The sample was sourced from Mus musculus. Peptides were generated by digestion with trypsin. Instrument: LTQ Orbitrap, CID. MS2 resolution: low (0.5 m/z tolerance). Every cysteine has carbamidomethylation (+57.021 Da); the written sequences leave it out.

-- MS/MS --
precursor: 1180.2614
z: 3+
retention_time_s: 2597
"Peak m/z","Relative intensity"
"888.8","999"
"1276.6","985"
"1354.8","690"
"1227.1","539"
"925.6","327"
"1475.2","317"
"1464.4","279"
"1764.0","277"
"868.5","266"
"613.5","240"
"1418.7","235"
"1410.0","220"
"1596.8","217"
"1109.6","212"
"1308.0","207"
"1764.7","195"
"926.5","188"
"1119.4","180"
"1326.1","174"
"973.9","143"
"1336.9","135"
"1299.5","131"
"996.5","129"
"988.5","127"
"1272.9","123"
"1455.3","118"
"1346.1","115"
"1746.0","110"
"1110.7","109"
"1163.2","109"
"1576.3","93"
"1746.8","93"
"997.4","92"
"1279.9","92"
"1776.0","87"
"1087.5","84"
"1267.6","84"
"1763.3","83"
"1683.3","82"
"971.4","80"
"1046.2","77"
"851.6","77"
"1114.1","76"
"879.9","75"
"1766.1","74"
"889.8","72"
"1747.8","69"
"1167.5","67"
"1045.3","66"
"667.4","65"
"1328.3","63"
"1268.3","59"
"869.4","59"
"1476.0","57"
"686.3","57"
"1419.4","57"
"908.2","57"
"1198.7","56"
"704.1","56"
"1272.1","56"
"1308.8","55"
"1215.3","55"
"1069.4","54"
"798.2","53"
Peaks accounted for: [(613.5, "y6"), (868.5, "y9 +PGT"), (925.6, "y10 +G"), (996.5, "y11 +A"), (1109.6, "y12 +L"), (1776.0, "y18"), (888.8, "y18++"), (973.9, "y20++ +GI"), (1119.4, "y23++ +FGS"), (1227.1, "y25++ +TN"), (1276.6, "y26++ +V"), (1326.1, "y27++ +V"), (1418.7, "y29++ +QG"), (1475.2, "y30++ +L"), (1596.8, "y32++ +DQ"), (988.5, "b9"), (1087.5, "b10 +V"), (1764.0, "b17"), (1272.1, "b24++"), (1308.0, "b25++ +A"), (1683.3, "b34++"), (686.3, "b6-H2O"), (971.4, "b9-NH3"), (869.4, "y9 13C"), (926.5, "y10 13C"), (997.4, "y11 13C"), (1110.7, "y12 13C")]
Sequence: SLM(ox)DQLQGVVTNFGSGIPDFHAVLAGPGTPGNGLR
Confidence: 0.99
Calculated mass: 3537.7675 Da; Matched intensity: 62%; Cleavages seen: 15 of 34; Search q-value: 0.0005; Protein match: Metabotropic glutamate receptor 1 (Grm1, P97772); Position in protein: 1035-1069; Precursor neutral mass: 3537.762 Da; Order not shown by the fragments: S1-M3, D4-Q5, Q7-G8, T11-N12, F13-S15, G16-I17, P18-V23, P27-T29, P30-L34